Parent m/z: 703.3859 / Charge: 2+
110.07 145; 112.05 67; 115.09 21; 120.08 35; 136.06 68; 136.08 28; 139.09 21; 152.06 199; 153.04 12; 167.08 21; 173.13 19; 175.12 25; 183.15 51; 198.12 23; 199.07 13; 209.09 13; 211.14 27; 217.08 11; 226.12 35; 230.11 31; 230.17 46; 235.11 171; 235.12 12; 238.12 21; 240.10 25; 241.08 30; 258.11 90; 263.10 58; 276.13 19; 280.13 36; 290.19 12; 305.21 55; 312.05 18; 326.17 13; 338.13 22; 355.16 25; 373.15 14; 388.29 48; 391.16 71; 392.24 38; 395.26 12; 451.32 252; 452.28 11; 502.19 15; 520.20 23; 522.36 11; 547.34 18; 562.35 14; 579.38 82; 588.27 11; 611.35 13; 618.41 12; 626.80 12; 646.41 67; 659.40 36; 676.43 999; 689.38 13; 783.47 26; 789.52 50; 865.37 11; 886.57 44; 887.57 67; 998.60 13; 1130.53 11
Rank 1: DFQEPLPQK[TMTpro]
Confidence: confident
PTMs: a TMTpro tag on K9; Elemental formula: C58[13C]7H101N13[15N]2O19; Precursor error: -0.1 ppm; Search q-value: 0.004; Measured neutral mass: 1404.757 Da; Order not fixed by the main ion series: D1-F2
Annotated peaks: {"y(3)+": 676.43, "y(1)+": 451.32, "a(2)+": 235.11, "internal QE": 258.11, "y(2)+": 579.38, "b(3)+": 391.16, "b(2)+": 263.10, "cleaved tag": 305.21, "internal PL-CO": 183.15, "y(4)+": 789.52, "y(5)+": 886.57, "y(3)-NH3+": 659.40, "F immonium": 120.08, "internal PQ": 226.12, "internal QE-CO": 230.11, "internal PL": 211.14, "internal QE-H2O": 240.10, "internal QEP": 355.16, "b(4)+": 520.20, "internal PQ-CO": 198.12, "internal FQ": 276.13, "b(4)-H2O+": 502.19, "b(3)-H2O+": 373.15, "y(2)-NH3+": 562.35, "y(4)++": 395.26}

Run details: Sample species: Rattus norvegicus. Enzymatic digestion was performed using trypsin. The spectra were recorded on Q Exactive HF.